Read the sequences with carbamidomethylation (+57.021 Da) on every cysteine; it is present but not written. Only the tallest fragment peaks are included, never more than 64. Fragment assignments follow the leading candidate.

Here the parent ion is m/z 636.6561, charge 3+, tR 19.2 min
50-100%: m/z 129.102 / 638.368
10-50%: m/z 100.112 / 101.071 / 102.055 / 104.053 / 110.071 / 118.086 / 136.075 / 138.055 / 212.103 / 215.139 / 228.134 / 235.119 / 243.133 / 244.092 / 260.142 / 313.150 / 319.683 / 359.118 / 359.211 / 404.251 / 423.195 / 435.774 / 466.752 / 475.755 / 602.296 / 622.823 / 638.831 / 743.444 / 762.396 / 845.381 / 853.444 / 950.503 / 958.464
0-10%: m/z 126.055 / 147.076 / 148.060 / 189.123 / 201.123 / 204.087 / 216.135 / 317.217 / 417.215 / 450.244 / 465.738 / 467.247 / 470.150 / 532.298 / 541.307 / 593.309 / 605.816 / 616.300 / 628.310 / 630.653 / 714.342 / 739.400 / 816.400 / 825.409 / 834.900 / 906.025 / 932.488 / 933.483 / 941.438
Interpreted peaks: [(118.086, "y1"), (189.123, "y2"), (317.217, "y3"), (404.251, "y4"), (541.307, "y5"), (319.683, "y6++"), (853.444, "y8"), (950.503, "y9"), (475.755, "y9++"), (532.298, "y10++"), (260.142, "b2"), (359.211, "b3"), (602.296, "b5"), (845.381, "b7"), (423.195, "b7++"), (958.464, "b8"), (932.488, "y9-H2O"), (933.483, "y9-NH3"), (466.752, "y9-H2O++"), (816.400, "y15-NH3++"), (941.438, "b8-NH3"), (630.653, "parent-H2O+++"), (212.103, "int. PN"), (216.135, "int. SK"), (228.134, "int. VQ"), (235.119, "int. PH"), (244.092, "int. QD"), (313.150, "int. PNT"), (359.118, "int. DQD"), (450.244, "int. PHSK"), (101.071, "immonium Q"), (104.053, "immonium M"), (110.071, "immonium H")]
Interpretation: MKVQDQDLPNTPHSKAV
Estimated probability: 99%
Mods: none
Elemental formula: C81H134N24O27S
Intensity explained: 50%
Source protein: Desmocollin-1 (DSC1, Q08554)
Position in protein: 375-391
Precursor neutral mass: 1906.946 Da
Order not shown by the fragments: M1-K2, Q4-D5, Q6-D7, N10-T11

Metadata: The sample analysed here came from Homo sapiens. Fragment ions were generated by HCD.